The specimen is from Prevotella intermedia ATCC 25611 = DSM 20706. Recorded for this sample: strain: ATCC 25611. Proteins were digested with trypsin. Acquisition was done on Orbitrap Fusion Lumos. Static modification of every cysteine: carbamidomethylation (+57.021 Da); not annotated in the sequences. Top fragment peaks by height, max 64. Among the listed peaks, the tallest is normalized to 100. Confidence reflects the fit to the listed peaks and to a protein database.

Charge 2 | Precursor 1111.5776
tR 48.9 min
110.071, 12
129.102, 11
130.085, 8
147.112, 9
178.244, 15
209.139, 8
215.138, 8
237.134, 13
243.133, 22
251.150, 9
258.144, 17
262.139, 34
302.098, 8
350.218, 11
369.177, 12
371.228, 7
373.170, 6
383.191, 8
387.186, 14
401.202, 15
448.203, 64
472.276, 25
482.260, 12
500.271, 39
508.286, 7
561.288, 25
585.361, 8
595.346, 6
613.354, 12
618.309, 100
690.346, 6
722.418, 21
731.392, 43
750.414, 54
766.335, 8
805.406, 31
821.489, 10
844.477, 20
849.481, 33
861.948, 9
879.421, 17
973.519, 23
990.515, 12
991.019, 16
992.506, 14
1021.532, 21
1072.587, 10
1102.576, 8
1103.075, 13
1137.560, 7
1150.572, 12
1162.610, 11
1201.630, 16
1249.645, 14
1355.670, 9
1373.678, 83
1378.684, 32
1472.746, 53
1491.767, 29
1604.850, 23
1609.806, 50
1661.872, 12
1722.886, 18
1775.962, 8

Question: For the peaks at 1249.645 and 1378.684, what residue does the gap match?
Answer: Measured gap 129.039 versus residue mass 129.043: a match to glutamate (E).

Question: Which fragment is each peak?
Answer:
* 147.11 = y(1) +K
* 262.14 = y(2) +D
* 448.20 = y(4) +GE
* 561.29 = y(5) +L
* 618.31 = y(6) +G
* 731.39 = y(7) +L
* 844.48 = y(8) +L
* 973.52 = y(9) +E
* 1072.59 = y(10) +V
* 1201.63 = y(11) +E
* 1373.68 = y(13) +GD
* 1472.75 = y(14) +V
* 1609.81 = y(15) +H
* 805.41 = y(15)^2+
* 1722.89 = y(16) +I
* 861.95 = y(16)^2+
* 990.52 = y(19)^2+ +TGV
* 243.13 = b(2) +IE
* 401.20 = b(4) +TG
* 500.27 = b(5) +V
* 613.35 = b(6) +I
* 750.41 = b(7) +H
* 849.48 = b(8) +V
* 1021.53 = b(10) +GD
* 1150.57 = b(11) +E
* 1249.65 = b(12) +V
* 1378.68 = b(13) +E
* 1491.77 = b(14) +L
* 1604.85 = b(15) +L
* 1661.87 = b(16) +G
* 129.10 = y(1)-H2O
* 130.09 = y(1)-NH3
* 373.17 = y(3)-H2O
* 1355.67 = y(13)-H2O
* 383.19 = b(4)-H2O
* 482.26 = b(5)-H2O
* 595.35 = b(6)-H2O
* 215.14 = a(2)
* 472.28 = a(5)
* 585.36 = a(6)
* 722.42 = a(7)
* 821.49 = a(8)
* 1102.58 = p-H2O^2+
* 1103.08 = p-NH3^2+
* 209.14 = int HV-CO
* 237.13 = int HV
* 251.15 = int IH
* 258.14 = int TGV
* 302.10 = int GDE
* 350.22 = int VIH
* 371.23 = int TGVI
* 387.19 = int ETGV
* 110.07 = immonium H
* 991.02 = y(19)^2+ isotope

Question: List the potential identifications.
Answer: IETGVIHVGDEVELLGLGEDK
Match probability: 99%
Next best: nothing close

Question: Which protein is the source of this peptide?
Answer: Elongation factor Tu (tuf, A0A2G9IHV0), residues 233 to 253.

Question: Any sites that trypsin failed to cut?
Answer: Missed cleavages: none.